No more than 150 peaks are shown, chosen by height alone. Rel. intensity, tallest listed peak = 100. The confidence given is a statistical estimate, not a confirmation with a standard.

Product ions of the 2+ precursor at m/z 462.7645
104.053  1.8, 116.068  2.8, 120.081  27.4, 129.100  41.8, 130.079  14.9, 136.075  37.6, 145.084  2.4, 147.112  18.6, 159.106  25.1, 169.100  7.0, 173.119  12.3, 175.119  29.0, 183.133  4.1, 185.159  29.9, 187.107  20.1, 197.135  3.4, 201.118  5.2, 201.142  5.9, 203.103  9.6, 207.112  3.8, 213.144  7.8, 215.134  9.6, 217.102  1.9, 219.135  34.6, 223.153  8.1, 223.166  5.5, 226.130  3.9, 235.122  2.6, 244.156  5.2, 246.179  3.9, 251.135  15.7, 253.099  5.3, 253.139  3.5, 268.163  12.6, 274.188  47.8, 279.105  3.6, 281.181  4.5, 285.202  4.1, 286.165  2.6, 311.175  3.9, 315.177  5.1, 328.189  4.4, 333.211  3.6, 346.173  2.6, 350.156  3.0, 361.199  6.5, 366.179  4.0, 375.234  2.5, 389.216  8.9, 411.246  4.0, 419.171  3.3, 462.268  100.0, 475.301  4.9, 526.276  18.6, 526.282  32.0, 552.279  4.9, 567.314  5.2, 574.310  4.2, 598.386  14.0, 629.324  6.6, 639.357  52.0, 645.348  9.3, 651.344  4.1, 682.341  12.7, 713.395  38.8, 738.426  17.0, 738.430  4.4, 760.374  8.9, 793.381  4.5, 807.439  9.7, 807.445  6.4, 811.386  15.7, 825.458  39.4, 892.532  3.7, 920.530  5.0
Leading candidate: VSVLHDVR
Probability: 99%
Modifications: none; Molecular formula: C40H69N13O12; Intensity explained: 28%; Backbone bonds with an ion: 7 of 7; Cleavage: one end was not made by the enzyme
Annotated peaks:
- y5, 639.36
- y2, 274.19
- y7, 825.46
- y1, 175.12
- b2, 187.11
- y4, 526.28
- y6, 738.43
- b3-H2O, 268.16
- y3, 389.22
- b2-H2O, 169.10
- y7-H2O, 807.45
- b6, 651.34
- internal LHD, 366.18
- y5-H2O(2+), 311.18

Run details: Protease: trypsin.